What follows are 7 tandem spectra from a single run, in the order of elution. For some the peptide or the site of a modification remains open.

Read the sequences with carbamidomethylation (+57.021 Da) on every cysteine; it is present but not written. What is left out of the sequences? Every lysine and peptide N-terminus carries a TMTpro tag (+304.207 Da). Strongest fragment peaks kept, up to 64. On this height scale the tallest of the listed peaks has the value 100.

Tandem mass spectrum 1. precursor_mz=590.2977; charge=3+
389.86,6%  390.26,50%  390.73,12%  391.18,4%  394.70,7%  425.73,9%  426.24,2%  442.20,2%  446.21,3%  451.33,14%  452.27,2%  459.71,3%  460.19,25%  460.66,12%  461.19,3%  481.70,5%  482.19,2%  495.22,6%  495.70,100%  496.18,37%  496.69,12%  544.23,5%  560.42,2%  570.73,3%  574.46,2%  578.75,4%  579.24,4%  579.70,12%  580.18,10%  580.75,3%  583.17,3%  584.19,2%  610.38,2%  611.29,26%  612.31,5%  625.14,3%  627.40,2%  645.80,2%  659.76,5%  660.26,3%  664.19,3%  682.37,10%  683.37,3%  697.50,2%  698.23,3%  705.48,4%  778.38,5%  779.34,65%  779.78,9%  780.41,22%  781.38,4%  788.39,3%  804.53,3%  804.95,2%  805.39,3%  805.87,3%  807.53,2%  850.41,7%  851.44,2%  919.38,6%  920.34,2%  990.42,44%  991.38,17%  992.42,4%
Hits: {"HCGEMAPACK": 0.99}
Interpreted peaks: {"390.26": "y4 2+", "425.73": "y5 2+", "442.20": "b1", "451.33": "y1", "452.27": "y1 13C", "460.19": "b5 2+", "495.70": "b6 2+", "544.23": "b7 2+", "579.70": "b8 2+", "611.29": "y2", "612.31": "y2 13C", "659.76": "b9 2+", "682.37": "y3", "683.37": "y3 13C", "779.34": "y4", "788.39": "b4", "850.41": "y5", "851.44": "y5 13C", "919.38": "b5", "920.34": "b5 13C", "990.42": "b6", "991.38": "b6 13C"}

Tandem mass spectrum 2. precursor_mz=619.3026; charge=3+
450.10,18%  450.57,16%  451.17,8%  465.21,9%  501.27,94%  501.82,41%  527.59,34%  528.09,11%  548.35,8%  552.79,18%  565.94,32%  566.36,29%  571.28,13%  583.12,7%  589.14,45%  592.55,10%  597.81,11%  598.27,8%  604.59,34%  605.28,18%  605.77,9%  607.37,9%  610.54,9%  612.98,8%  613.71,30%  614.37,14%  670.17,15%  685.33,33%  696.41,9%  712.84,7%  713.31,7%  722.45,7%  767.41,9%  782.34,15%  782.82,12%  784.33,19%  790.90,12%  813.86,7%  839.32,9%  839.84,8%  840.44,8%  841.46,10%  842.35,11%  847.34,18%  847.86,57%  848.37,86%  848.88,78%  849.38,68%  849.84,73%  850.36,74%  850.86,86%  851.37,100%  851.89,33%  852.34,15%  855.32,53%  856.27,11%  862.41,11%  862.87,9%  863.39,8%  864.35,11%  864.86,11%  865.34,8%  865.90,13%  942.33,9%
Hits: {"CCTESLVNRRPC": 0.99}
Interpreted peaks: {"465.21": "b1", "501.27": "y8 2+", "565.94": "y9 2+", "571.28": "y4-NH3", "696.41": "y11 2+", "712.84": "b9 2+", "790.90": "b10 2+", "855.32": "b4", "856.27": "b4 13C", "942.33": "b5"}

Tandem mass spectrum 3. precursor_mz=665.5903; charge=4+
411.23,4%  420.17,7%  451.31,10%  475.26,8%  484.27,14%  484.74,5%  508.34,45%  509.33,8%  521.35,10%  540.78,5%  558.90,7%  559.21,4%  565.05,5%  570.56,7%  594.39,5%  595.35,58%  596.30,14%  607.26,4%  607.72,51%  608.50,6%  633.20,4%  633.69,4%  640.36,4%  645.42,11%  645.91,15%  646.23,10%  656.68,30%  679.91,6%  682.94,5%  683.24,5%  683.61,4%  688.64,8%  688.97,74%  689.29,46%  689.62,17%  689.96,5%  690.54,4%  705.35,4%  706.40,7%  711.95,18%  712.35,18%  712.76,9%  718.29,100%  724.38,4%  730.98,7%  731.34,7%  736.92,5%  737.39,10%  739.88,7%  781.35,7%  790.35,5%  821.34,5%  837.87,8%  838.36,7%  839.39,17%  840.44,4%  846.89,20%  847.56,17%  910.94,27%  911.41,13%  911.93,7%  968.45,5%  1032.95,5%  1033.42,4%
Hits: {"TPSDHHNWQATLQN(deam)ESGK": 0.85, "TPSDHHNWQATLQ(deam)NESGK": 0.10}
The doubt is over which residue is modified.
Interpreted peaks (first sequence): {"451.31": "y1", "484.27": "y6 2+", "508.34": "y2", "509.33": "y2 13C", "595.35": "y3", "596.30": "y3 13C", "607.72": "b13 3+", "688.97": "b15 3+", "705.35": "b4", "706.40": "y4-H2O", "718.29": "b16 3+", "724.38": "y4", "737.39": "b17 3+", "739.88": "b10 2+", "839.39": "y5", "840.44": "y5 13C", "846.89": "b12 2+", "910.94": "b13 2+"}

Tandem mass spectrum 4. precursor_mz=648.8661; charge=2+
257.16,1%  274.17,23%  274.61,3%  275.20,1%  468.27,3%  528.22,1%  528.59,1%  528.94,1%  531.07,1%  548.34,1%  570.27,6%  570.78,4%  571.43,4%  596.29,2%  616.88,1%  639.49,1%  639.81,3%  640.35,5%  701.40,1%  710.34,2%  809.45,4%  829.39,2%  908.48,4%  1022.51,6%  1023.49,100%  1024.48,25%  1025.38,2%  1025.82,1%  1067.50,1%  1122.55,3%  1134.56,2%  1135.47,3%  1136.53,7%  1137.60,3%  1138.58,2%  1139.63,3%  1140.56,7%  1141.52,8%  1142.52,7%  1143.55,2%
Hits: {"YQNVVDVR": 0.99}
Interpreted peaks: {"274.17": "y2", "468.27": "b1", "570.27": "y5-NH3", "596.29": "b2", "639.81": "precursor-H2O 2+", "710.34": "b3", "809.45": "b4", "908.48": "b5", "1023.49": "b6", "1024.48": "b6 13C", "1122.55": "b7"}

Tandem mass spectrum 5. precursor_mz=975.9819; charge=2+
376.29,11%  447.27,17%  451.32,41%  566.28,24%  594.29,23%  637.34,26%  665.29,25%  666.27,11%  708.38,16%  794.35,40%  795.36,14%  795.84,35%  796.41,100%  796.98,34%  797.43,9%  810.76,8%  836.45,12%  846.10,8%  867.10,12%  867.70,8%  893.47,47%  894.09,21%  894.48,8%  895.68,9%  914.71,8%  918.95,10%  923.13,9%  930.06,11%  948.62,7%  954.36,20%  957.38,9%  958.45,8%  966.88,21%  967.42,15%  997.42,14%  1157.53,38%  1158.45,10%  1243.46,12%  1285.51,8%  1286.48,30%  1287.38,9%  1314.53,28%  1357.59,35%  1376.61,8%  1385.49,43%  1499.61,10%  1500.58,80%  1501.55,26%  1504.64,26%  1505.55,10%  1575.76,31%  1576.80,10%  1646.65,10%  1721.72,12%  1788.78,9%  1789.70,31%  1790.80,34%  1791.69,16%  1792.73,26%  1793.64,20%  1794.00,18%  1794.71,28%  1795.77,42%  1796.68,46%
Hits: {"AAFAECCQ(deam)AADK": 0.99}
Interpreted peaks: {"376.29": "b1", "447.27": "b2", "451.32": "y1", "566.28": "y2 or a3", "594.29": "b3", "637.34": "y3", "665.29": "b4", "666.27": "b4 13C", "708.38": "y4", "794.35": "b5", "795.36": "b5 13C", "954.36": "b6", "966.88": "precursor-H2O 2+", "997.42": "y6", "1157.53": "y7", "1158.45": "y7 13C", "1243.46": "b8", "1286.48": "y8", "1287.38": "y8 13C", "1314.53": "b9", "1357.59": "y9", "1385.49": "b10", "1500.58": "b11", "1501.55": "b11 13C", "1504.64": "y10", "1505.55": "y10 13C", "1575.76": "y11", "1576.80": "y11 13C"}

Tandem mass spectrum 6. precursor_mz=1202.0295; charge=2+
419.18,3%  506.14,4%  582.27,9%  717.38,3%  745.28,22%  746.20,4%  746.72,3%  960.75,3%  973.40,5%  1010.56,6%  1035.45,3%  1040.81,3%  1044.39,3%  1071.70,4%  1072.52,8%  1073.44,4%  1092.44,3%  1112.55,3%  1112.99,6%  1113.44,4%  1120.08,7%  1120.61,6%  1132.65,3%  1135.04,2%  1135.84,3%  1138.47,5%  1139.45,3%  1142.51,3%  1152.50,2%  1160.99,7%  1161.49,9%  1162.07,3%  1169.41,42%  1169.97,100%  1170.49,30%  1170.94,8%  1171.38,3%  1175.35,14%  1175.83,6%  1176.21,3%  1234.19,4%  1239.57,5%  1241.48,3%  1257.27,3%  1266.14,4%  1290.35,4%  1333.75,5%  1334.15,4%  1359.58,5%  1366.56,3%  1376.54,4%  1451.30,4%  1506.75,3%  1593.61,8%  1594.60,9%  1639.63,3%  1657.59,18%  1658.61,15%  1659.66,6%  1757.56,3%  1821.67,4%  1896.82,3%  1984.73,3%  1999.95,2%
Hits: {"NYYPMVQ(deam)SAFM(ox)EDDESR": 0.70}
Interpreted peaks: {"419.18": "b1", "506.14": "y4", "582.27": "b2", "717.38": "a3", "745.28": "b3", "746.20": "b3 13C", "973.40": "b5", "1072.52": "b6", "1073.44": "b6 13C", "1359.58": "b9", "1506.75": "b10", "1658.61": "y14", "1659.66": "y14 13C", "1821.67": "y15", "1984.73": "y16"}

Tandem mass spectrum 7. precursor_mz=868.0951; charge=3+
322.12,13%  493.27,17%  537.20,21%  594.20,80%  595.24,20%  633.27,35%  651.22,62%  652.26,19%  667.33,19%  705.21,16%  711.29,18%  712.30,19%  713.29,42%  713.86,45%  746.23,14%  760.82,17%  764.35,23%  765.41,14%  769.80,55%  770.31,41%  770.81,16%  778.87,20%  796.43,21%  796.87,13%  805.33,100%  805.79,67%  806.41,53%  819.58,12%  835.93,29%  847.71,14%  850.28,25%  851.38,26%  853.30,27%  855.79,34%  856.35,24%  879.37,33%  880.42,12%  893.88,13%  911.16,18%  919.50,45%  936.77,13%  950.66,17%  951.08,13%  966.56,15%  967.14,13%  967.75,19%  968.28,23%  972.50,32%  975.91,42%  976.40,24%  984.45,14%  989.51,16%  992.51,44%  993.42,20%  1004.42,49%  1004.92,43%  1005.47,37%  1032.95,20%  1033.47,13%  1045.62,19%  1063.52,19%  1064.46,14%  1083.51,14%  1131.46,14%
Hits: {"STPDGTENGDFLALDLGGTNFR picked at isotope +1": 0.70, "STPDGTENGDFLALDLGGTN(deam)FR": 0.15}
Deamidation and a 13C precursor both add about 1 Da.
Interpreted peaks (first sequence): {"322.12": "y2", "493.27": "b2", "537.20": "y4", "594.20": "y5", "595.24": "y5 13C", "651.22": "y6", "652.26": "y6 13C", "713.29": "b11 2+", "760.82": "b12-H2O 2+", "764.35": "y7", "765.41": "y7 13C", "769.80": "b12 2+", "796.43": "b13-H2O 2+ or y15-H2O 2+", "805.33": "y15 2+ or b13 2+", "879.37": "y8", "880.42": "y8 13C", "919.50": "b15 2+", "967.14": "b16-H2O 2+", "975.91": "b16 2+", "992.51": "y9", "993.42": "y9 13C", "1004.42": "b17 2+", "1032.95": "b18 2+", "1063.52": "y10", "1064.46": "y10 13C", "1083.51": "b19 2+", "1131.46": "b20-H2O 2+"}

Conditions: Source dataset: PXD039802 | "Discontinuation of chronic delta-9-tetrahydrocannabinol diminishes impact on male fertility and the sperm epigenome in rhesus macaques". Species sampled: Macaca mulatta. Cleavage enzyme: trypsin. Source instrument: Orbitrap Fusion. MS2 resolution: low (0.5 m/z tolerance).